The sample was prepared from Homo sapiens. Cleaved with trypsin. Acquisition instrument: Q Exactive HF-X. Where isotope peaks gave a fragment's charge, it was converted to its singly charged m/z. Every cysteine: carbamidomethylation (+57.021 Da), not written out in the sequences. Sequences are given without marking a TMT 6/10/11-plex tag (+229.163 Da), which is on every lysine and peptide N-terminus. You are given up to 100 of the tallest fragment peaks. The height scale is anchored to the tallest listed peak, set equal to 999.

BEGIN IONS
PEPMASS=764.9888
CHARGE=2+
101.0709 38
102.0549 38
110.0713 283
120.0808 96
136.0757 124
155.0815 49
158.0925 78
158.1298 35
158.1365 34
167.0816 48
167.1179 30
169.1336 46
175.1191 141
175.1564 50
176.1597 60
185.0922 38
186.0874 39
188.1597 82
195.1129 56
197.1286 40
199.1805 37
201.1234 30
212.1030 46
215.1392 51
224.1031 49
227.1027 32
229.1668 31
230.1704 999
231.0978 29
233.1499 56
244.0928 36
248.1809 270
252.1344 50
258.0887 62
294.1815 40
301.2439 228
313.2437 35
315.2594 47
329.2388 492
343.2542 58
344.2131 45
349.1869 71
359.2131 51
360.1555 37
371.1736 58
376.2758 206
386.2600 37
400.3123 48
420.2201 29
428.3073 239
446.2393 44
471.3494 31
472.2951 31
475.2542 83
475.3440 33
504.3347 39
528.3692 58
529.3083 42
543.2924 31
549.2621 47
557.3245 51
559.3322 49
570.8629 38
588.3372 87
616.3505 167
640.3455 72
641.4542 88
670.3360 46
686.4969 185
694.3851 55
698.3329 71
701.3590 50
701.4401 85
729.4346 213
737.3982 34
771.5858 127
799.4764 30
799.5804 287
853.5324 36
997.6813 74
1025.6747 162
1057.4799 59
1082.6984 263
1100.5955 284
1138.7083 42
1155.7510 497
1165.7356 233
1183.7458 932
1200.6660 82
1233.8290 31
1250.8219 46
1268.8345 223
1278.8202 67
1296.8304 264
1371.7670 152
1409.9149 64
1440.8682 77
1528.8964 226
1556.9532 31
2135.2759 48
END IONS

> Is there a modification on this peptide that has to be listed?
The answer is no.

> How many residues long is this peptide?
Its length is 10 residues.

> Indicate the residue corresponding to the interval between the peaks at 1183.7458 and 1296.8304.
The residue mass of leucine or isoleucine (L/I) is 113.0841, which matches the gap of 113.0846.

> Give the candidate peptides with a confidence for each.
VKIPEGTILT [0.99]

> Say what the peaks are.
102.0549 [y_1-H2O] | 215.1392 [y_2-H2O] | 230.1704 [intact tag] | 233.1499 [y_2] | 301.2439 [a_1] | 329.2388 [b_1] | 504.3347 [b_5-H2O²⁺] | 686.4969 [b_2] | 771.5858 [a_3] | 799.5804 [b_3] | 997.6813 [a_5] | 1025.6747 [b_5] | 1082.6984 [b_6] | 1155.7510 [a_7] | 1165.7356 [b_7-H2O] | 1183.7458 [b_7] | 1268.8345 [a_8] | 1278.8202 [b_8-H2O] | 1296.8304 [b_8] | 1409.9149 [b_9]